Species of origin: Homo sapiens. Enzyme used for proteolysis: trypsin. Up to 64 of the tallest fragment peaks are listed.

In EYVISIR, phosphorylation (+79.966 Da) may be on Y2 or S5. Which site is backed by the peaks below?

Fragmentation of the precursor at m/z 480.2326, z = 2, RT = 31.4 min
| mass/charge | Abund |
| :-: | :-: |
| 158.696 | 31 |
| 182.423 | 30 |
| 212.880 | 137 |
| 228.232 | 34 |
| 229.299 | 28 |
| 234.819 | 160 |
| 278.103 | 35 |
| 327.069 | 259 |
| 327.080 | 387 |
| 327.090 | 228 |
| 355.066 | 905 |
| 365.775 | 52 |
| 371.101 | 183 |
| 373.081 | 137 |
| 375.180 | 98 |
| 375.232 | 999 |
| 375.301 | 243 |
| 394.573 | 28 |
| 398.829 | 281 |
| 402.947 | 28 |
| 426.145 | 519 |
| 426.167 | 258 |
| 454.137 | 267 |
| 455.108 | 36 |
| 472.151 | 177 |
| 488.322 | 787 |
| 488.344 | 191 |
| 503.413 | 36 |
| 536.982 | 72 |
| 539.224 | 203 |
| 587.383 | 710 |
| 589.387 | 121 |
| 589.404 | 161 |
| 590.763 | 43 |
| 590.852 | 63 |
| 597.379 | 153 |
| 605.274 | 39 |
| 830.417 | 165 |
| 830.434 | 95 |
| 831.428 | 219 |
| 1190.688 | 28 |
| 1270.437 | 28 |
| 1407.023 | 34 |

Answer: Y2 (EY[+79.9663]VISIR). The evidence from y3 at 375.232, y4 at 488.322 and y5 at 587.383 fits Y2 and not S5.

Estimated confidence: secure, 98%
Annotation:
375.232: y3
355.066: b2-H2O
488.322: y4
587.383: y5
454.137: b3-H2O
472.151: b3
830.417: y6
373.081: b2